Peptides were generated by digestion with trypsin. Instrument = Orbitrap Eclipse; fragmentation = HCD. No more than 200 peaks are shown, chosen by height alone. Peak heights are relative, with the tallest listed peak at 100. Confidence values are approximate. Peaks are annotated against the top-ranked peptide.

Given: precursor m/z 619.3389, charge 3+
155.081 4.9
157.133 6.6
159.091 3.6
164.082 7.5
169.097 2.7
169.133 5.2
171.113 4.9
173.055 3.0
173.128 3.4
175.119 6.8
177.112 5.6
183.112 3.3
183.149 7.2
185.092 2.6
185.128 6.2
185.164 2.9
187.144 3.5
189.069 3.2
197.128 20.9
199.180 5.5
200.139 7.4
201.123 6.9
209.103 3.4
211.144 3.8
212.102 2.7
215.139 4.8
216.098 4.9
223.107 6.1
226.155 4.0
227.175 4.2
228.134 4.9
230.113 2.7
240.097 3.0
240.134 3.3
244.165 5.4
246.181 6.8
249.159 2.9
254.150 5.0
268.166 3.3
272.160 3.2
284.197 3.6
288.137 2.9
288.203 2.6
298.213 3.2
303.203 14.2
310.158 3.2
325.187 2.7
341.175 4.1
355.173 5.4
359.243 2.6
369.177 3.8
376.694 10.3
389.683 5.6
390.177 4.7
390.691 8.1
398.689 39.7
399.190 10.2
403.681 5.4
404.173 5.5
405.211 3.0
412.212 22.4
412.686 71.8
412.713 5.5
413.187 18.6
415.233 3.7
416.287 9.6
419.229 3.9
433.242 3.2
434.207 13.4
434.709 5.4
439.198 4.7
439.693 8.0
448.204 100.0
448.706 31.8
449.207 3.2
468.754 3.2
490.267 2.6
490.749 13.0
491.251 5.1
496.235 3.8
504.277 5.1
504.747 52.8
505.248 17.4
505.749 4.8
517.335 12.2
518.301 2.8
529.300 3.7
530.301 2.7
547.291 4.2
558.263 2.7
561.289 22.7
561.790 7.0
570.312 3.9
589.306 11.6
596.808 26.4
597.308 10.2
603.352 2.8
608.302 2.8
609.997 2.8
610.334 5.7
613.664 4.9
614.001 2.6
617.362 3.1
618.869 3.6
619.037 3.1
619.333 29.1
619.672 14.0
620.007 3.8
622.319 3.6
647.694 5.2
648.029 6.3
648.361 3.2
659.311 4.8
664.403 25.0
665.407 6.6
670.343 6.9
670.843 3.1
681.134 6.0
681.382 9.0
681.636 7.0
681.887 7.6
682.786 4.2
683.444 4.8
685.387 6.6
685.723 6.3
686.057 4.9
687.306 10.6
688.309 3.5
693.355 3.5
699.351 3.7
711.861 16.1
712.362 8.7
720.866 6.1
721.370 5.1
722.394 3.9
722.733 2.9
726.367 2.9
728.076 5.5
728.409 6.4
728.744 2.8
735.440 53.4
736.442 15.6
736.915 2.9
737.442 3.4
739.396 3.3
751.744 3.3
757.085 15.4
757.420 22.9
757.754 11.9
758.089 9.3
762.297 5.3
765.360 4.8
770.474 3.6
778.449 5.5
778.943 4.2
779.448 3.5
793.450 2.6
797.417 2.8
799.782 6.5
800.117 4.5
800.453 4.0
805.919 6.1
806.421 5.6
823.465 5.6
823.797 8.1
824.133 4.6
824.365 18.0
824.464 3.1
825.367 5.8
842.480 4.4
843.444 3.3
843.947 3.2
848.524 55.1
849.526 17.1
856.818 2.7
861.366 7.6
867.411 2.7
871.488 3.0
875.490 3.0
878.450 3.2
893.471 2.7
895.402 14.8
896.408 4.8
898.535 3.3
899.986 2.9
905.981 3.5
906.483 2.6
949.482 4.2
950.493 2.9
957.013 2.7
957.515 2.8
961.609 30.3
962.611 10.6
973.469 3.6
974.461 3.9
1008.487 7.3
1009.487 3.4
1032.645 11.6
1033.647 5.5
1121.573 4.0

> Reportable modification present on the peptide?
Yes. On the peptide: deamidation on N1.

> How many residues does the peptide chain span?
Its length is 17 residues.

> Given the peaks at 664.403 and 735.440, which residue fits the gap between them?
The match is alanine (A): gap 71.037, residue mass 71.037.

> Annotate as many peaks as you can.
157.133,internal AL-CO
171.113,internal LG
173.055,b2
185.128,internal AL
187.144,internal TL-CO
197.128,internal TL-H2O
199.180,internal LL-CO
209.103,internal HA
212.102,internal QT-H2O
215.139,internal TL
227.175,internal LL
230.113,internal QT
246.181,y2
254.150,internal TLG-H2O
272.160,internal TLG
298.213,internal ALL
303.203,y3
403.681,b7-H2O++
404.173,b7-NH3++
412.686,b7++
413.187,b7++ iso1
416.287,y4
419.229,internal FTLG
433.242,internal LAFT
439.198,b8-H2O++
439.693,b8-NH3++
448.204,b8++
448.706,b8++ iso1
449.207,b8++ iso2
496.235,b9-NH3++
504.747,b9++
505.248,b9++ iso1
505.749,b9++ iso2
517.335,y5
558.263,b5
561.289,b10++
561.790,b10++ iso1
596.808,b11++
597.308,b11++ iso1
613.664,precursor-NH3+++
614.001,precursor-NH3+++ iso1
659.311,a6
664.403,y6
665.407,y6 iso1
670.343,b12++
670.843,b12++ iso1
687.306,b6
688.309,b6 iso1
711.861,b13-H2O++
712.362,b13-H2O++ iso1
720.866,b13++
721.370,b13++ iso1
735.440,y7
736.442,y7 iso1
737.442,y7 iso2
778.449,y14++
805.919,b15++
806.421,b15++ iso1
824.365,b7
825.367,b7 iso1
842.480,y15++
848.524,y8
849.526,y8 iso1
867.411,a8
895.402,b8
896.408,b8 iso1
961.609,y9
962.611,y9 iso1
1008.487,b9
1009.487,b9 iso1
1032.645,y10
1033.647,y10 iso1
1121.573,b10

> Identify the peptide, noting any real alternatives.
* N[+0.9840]GQTREHALLAFTLGVK (prob. 95%)

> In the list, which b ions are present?
b2, b5, b6, b7, b8, b9, b10, b11, b12, b13 and b15.

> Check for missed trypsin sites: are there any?
1; cleavage was missed after R5.